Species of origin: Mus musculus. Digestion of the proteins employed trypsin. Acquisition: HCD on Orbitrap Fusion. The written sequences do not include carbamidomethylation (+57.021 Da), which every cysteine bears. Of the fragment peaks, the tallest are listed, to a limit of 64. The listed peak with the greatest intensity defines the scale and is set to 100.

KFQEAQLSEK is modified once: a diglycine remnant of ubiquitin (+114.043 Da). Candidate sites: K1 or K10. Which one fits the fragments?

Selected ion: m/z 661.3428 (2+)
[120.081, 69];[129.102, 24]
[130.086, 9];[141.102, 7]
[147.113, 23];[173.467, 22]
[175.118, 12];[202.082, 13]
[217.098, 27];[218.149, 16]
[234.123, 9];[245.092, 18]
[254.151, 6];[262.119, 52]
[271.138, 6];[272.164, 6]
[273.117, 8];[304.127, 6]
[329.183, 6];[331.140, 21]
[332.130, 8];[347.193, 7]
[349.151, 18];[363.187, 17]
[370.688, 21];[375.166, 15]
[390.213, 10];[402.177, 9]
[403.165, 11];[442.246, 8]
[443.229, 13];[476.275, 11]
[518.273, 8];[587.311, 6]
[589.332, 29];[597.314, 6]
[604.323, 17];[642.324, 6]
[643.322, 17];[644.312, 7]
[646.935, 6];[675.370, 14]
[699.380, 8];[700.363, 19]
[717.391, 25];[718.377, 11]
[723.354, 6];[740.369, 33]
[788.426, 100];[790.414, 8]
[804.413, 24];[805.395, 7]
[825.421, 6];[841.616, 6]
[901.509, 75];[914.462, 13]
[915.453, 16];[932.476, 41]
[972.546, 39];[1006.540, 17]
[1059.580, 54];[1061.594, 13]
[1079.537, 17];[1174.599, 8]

Take y(1) at 147.113, y(3) at 363.187 and y(7) at 804.413: this evidence fits K1 and not K10. Modification site K1, peptide K[+114.0429]FQEAQLSEK.

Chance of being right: 0.99
Identified fragments:
mz,ion
120.081,Imm-F
129.102,y(1)-H2O
130.086,y(1)-NH3
147.113,y(1)
329.183,y(6)-H2O++
363.187,y(3)
390.213,b(2)
476.275,y(4)
518.273,b(3)
587.311,y(5)-NH3
604.323,y(5)
675.370,y(6)
804.413,y(7)
914.462,y(8)-H2O
915.453,y(8)-NH3
932.476,y(8)
1079.537,y(9)